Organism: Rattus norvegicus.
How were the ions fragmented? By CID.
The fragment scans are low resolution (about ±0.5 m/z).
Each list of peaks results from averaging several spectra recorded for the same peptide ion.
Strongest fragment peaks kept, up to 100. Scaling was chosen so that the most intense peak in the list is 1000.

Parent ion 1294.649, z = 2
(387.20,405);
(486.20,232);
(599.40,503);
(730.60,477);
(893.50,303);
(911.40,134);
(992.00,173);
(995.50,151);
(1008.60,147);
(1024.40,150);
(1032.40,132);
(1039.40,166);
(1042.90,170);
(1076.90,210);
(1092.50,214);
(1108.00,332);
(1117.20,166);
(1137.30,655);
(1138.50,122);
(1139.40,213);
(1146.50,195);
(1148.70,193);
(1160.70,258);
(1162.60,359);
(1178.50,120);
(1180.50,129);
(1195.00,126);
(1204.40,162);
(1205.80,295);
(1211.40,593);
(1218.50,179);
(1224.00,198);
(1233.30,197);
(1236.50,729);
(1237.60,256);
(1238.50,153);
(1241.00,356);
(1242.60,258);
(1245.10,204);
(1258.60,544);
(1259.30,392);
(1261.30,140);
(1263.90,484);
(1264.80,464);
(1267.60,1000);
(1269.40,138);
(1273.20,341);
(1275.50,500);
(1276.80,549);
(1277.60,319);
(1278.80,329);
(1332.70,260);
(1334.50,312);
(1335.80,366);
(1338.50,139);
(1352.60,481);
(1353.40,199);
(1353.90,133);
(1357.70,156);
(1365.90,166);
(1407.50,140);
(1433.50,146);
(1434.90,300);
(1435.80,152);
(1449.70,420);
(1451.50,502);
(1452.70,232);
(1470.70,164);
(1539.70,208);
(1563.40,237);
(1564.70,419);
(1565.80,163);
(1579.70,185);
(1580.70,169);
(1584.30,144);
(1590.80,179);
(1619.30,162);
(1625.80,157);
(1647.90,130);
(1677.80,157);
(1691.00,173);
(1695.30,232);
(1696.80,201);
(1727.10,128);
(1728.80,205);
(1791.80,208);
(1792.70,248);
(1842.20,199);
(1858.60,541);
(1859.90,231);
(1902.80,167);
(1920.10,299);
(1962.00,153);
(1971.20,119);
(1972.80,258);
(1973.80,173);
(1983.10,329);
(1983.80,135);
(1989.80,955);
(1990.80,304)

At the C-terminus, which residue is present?
R = arginine.

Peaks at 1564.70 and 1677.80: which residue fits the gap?
The residue matching the gap of 113.10 is leucine or isoleucine (L/I), residue mass 113.08.

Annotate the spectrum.
387.20 is y3 | 486.20 is y4 | 599.40 is y5 | 730.60 is y6 | 893.50 is y7 | 1008.60 is y8 | 1137.30 is y9 | 1236.50 is y10 | 1335.80 is y11 | 1449.70 is y12 | 1564.70 is y13 | 1677.80 is y14 | 1791.80 is y15 | 1920.10 is y16 | 911.40 is b8 | 1024.40 is b9 | 1139.40 is b10 | 1352.60 is b12 | 1451.50 is b13 | 1858.60 is b16 | 1989.80 is b17 | 1218.50 is y10-H2O | 1902.80 is y16-NH3 | 1972.80 is b17-NH3 | 1138.50 is y9 iso1 | 1237.60 is y10 iso1 | 1353.40 is b12 iso1 | 1452.70 is b13 iso1 | 1565.80 is y13 iso1 | 1792.70 is y15 iso1 | 1973.80 is b17-NH3 iso1 | 1990.80 is b17 iso1

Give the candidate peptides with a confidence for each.
ELEALIQNLDNVVEDYMLVDPR
Confidence: 0.99
Other contenders: none close

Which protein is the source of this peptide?
Vigilin (Hdlbp, Q9Z1A6), residues 789 to 810.